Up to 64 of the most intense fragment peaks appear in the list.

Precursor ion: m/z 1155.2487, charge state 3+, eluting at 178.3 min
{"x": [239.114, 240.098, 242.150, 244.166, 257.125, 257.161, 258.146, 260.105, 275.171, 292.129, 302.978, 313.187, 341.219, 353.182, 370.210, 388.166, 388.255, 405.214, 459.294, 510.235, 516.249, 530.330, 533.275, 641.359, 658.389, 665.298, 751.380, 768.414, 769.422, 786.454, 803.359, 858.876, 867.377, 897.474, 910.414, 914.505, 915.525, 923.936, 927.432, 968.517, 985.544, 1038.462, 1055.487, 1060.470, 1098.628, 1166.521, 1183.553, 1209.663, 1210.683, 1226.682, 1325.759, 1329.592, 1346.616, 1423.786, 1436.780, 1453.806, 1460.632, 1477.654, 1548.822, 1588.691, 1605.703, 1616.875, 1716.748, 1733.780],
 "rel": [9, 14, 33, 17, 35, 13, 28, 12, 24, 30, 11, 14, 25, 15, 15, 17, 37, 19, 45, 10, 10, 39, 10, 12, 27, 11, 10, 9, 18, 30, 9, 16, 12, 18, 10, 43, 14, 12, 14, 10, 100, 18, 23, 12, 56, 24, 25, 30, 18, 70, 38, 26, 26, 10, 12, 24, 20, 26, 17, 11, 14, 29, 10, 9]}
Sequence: QLQEQHYQQYMQQLYQVQLAQQQAALQK picked at isotope +1
Confidence: strong, 90%
Modifications: none | Source protein: Golgi resident protein GCP60 (ACBD3, Q9H3P7) | Protein's organism: Homo sapiens | Order taken from the database: Q1-L2, E4-Y7, Q27-K28
Peaks accounted for: b2+ = 242.150, int. QQ = 257.125, y2-H2O+ = 257.161, y2-NH3+ = 258.146, int. MQ = 260.105, y2+ = 275.171, int. YQ = 292.129, int. QLA = 313.187, int. VQL = 341.219, b3-NH3+ = 353.182, b3+ = 370.210, int. MQQ = 388.166, y3+ = 388.255, int. QLY = 405.214, y4+ = 459.294, y5+ = 530.330, int. QQLY = 533.275, y6-NH3+ = 641.359, y6+ = 658.389, b10-NH3++ = 665.298, y7-NH3+ = 769.422, y7+ = 786.454, b12++ = 803.359, b13-NH3++ = 858.876, b13++ = 867.377, y8-NH3+ = 897.474, b7-NH3+ = 910.414, y8+ = 914.505, b14++ = 923.936, b7+ = 927.432, y9-NH3+ = 968.517, y9+ = 985.544, b8-NH3+ = 1038.462, b8+ = 1055.487, y10+ = 1098.628, b9-NH3+ = 1166.521, b9+ = 1183.553, y11-NH3+ = 1209.663, y11+ = 1226.682, y12+ = 1325.759, b10-NH3+ = 1329.592, b10+ = 1346.616, y13-NH3+ = 1436.780, y13+ = 1453.806, b11-NH3+ = 1460.632, b11+ = 1477.654, b12-NH3+ = 1588.691, b12+ = 1605.703, y14+ = 1616.875, b13-NH3+ = 1716.748, b13+ = 1733.780

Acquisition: Organism(s): Homo sapiens. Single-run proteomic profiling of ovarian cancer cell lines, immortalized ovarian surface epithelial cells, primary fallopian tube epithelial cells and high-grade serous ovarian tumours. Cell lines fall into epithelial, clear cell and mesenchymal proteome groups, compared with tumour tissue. The sample: material: cell line; strain: JHOS4. Digested with trypsin. Note that fragmentation was by HCD.